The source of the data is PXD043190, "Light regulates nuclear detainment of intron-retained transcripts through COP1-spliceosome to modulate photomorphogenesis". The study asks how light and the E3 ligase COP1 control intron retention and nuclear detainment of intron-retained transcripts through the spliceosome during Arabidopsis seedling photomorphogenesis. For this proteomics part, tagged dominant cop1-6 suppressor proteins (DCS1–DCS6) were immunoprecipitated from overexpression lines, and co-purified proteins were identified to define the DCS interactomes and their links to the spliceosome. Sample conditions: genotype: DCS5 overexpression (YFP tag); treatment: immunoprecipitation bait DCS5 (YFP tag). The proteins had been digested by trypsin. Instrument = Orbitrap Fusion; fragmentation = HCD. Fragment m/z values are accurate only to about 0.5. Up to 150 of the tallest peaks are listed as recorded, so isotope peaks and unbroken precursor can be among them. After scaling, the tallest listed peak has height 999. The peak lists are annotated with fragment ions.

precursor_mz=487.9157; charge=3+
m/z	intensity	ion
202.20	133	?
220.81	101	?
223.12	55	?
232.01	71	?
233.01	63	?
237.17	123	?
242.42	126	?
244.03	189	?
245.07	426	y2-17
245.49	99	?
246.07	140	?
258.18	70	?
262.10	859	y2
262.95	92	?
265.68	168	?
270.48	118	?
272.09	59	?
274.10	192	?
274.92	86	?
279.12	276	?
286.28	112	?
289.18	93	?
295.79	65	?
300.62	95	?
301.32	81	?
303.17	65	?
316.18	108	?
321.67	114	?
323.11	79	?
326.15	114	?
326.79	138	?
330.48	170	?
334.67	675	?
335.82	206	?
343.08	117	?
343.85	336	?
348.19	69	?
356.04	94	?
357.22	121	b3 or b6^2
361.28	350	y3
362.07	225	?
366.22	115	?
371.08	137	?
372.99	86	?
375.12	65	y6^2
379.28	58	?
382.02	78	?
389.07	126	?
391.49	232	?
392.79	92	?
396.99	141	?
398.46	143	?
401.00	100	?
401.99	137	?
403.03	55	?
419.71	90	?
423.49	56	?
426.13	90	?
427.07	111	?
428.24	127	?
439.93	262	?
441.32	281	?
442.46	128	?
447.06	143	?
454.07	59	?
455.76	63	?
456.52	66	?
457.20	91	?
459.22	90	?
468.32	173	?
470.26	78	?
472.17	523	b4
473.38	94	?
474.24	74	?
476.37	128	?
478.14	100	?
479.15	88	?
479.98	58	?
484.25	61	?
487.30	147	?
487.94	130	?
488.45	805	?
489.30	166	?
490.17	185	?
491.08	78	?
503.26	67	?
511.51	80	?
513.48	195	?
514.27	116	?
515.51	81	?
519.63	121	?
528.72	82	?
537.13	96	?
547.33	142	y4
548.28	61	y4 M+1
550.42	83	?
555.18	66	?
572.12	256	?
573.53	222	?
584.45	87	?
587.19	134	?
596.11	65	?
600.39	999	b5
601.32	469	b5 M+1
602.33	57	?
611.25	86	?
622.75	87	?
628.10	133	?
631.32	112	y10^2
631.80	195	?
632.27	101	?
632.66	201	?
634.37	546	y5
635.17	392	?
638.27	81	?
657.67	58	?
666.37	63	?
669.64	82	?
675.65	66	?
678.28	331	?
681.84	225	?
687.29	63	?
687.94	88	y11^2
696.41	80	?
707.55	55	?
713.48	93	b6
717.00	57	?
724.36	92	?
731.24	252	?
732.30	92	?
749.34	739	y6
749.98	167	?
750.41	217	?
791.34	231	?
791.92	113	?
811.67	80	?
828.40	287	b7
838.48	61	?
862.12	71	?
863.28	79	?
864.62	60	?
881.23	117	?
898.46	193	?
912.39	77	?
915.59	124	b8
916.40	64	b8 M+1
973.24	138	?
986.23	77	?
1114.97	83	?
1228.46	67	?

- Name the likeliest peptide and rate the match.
  SLRDQLDSWVDK [0.99]

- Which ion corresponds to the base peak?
  m/z 600.39 is b5: the first 5 residues (SLRDQ), charge 1+.

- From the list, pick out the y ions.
  y2, y3, y4, y5, y6, y10 and y11.